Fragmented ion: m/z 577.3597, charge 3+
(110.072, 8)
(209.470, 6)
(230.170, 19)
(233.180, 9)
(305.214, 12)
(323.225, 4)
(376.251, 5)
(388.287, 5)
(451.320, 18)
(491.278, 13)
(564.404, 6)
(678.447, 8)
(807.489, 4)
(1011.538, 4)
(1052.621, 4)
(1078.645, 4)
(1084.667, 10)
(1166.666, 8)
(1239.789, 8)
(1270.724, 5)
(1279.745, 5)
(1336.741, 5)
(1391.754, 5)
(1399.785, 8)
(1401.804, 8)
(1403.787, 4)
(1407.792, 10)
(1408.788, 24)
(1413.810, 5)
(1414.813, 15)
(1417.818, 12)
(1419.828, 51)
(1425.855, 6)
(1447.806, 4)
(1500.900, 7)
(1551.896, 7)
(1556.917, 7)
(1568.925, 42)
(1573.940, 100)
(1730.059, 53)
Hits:
  (+304.21)-ADK(+304.21)ENLK(+304.21): 0.90
Formula: C58[13C]21H135N13[15N]6O22
Precursor mass error: +1.0 ppm
Cleavages seen: 6 of 6
From protein: GTPase IMAP family member 7-like (LOC103064662, A0A9F2WHP0)
Species: Python bivittatus
Observed mass: 1729.057 Da
Residues the ladder does not order: none
Marked peaks: whole tag = 305.214 | b1+ = 376.251 | y1+ = 451.320 | b2+ = 491.278 | y2+ = 564.404 | y3+ = 678.447 | y4+ = 807.489 | b4+ = 1052.621 | b5+ = 1166.666 | y5+ = 1239.789 | b6+ = 1279.745 | p+ = 1730.059

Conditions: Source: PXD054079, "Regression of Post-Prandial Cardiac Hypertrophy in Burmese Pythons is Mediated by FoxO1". Organism: Python bivittatus. Experimental condition: material: heart ventricle tissue; mixed: pooled feeding timepoints (TMT multiplex). The proteins had been digested by trypsin. Recorded on Q Exactive HF-X. Fragments with a clear isotope pattern were recalculated as singly charged ions.